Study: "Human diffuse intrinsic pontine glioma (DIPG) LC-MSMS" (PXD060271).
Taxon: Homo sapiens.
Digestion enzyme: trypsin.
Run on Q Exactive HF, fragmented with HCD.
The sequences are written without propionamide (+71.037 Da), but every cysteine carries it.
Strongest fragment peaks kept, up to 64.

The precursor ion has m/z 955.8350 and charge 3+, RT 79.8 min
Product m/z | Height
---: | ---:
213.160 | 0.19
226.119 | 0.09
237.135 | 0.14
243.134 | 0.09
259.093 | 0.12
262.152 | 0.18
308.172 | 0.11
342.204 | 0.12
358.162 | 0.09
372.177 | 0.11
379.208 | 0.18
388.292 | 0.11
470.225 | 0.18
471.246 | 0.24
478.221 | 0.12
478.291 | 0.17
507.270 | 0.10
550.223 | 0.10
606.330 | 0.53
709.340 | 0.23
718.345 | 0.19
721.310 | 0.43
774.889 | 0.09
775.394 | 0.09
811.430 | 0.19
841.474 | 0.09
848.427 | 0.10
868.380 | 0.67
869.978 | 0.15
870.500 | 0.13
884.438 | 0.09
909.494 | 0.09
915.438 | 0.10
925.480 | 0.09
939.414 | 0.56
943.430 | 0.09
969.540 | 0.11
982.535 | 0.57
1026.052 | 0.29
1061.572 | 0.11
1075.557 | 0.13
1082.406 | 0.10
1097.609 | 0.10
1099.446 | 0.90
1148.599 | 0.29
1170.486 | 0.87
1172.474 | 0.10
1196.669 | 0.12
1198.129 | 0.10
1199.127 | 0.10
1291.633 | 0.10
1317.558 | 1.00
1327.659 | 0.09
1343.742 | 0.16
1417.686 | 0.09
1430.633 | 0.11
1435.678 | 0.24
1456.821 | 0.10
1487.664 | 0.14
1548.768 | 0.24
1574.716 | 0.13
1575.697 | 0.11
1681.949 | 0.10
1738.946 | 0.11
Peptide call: VLEEVCASPQGPGALFVQSHLEDLKK, 99%
Formula: C127H205N33O40S; Monoisotopic mass: 2864.4742 Da; Share of listed intensity explained: 27%; From protein: RRP12-like protein (RRP12, Q5JTH9); Protein positions: 794-819; Protein's organism: Homo sapiens; Measured neutral mass: 2864.483 Da; Residues whose order the peaks leave open: V1-L2, P9-Q10, P12-A14, S19-D23, L24-K26
Assignments: 388.292 [y3] | 969.540 [y8] | 1097.609 [y9] | 1196.669 [y10] | 1343.742 [y11] | 1456.821 [y12] | 1681.949 [y15] | 841.474 [y15²⁺] | 1738.946 [y16] | 869.978 [y16²⁺] | 982.535 [y18²⁺] | 1026.052 [y19²⁺] | 1061.572 [y20²⁺] | 1148.599 [y21²⁺] | 1198.129 [y22²⁺] | 213.160 [b2] | 342.204 [b3] | 471.246 [b4] | 308.172 [y5-NH3²⁺] | 226.119 [int PGA] | 358.162 [int EEV] | 372.177 [int LEE]